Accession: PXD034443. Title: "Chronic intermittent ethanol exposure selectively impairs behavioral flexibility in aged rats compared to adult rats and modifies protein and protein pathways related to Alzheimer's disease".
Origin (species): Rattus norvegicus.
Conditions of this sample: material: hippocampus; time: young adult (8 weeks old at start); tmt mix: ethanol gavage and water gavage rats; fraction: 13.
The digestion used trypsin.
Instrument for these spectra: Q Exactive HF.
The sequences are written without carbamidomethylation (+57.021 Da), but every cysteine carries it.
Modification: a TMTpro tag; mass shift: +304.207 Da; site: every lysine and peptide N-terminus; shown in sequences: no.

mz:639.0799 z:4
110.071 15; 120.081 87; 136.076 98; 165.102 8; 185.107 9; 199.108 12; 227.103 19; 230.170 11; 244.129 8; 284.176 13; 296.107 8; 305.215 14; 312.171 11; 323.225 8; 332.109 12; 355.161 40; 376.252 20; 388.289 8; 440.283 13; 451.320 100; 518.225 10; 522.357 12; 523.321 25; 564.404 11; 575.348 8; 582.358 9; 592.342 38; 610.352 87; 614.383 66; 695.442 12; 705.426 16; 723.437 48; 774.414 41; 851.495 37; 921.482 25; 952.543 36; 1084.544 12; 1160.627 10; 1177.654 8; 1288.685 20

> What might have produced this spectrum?
AFSIQTPEQYYFCYK
Estimated probability: 99%

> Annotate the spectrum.
120.081: F immonium, 136.076: Y immonium, 199.108: int TP, 227.103: int PE, 305.215: cleaved tag, 355.161: int PEQ, 376.252: b1, 451.320: y1, 518.225: int PEQY, 523.321: b2, 582.358: a3, 592.342: b3-H2O, 610.352: b3, 614.383: y2, 695.442: a4, 705.426: b4-H2O, 723.437: b4, 774.414: y3, 851.495: b5, 921.482: y4, 952.543: b6, 1084.544: y5, 1160.627: b8-H2O, 1288.685: b9-H2O